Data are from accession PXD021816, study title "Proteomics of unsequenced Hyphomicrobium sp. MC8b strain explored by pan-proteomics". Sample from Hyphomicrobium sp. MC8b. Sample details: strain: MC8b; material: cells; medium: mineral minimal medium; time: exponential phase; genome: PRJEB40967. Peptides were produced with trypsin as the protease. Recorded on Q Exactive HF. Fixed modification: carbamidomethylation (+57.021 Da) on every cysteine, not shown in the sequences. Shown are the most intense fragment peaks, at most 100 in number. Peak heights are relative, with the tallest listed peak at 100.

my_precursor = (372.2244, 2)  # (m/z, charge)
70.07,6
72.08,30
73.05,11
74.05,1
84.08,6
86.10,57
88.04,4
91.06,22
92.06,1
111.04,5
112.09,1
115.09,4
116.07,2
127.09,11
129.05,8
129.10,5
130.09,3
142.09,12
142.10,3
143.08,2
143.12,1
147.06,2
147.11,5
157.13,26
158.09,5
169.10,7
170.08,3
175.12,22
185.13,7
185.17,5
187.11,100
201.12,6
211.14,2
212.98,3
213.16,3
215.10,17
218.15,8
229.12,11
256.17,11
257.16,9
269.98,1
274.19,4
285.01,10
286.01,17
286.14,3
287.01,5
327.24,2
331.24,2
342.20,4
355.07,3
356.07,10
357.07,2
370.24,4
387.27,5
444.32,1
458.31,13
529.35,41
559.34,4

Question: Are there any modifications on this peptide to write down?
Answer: No, there is none to report.

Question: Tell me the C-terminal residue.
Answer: Arginine (R)

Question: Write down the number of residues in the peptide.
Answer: 7 residues long.

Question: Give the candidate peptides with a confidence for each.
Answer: DVAALVR (prob. 98%)

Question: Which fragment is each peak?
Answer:
72.08	imm(V)
86.10	imm(L/I)
88.04	a1+
112.09	imm(R-NH3)
115.09	AA-CO internal
143.08	AA internal
157.13	AL-CO internal
158.09	y1-NH3+
175.12	y1+
185.13	AL internal
185.17	LV-CO internal
187.11	a2+
213.16	LV internal
215.10	b2+
256.17	AAL internal
257.16	y2-NH3+
274.19	y2+
286.14	b3+
370.24	y3-NH3+
387.27	y3+
458.31	y4+
529.35	y5+

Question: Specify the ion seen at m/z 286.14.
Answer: mz=286.14; ion=b3+; description=the first 3 residues (DVA), charge 1+

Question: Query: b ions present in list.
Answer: b2 and b3.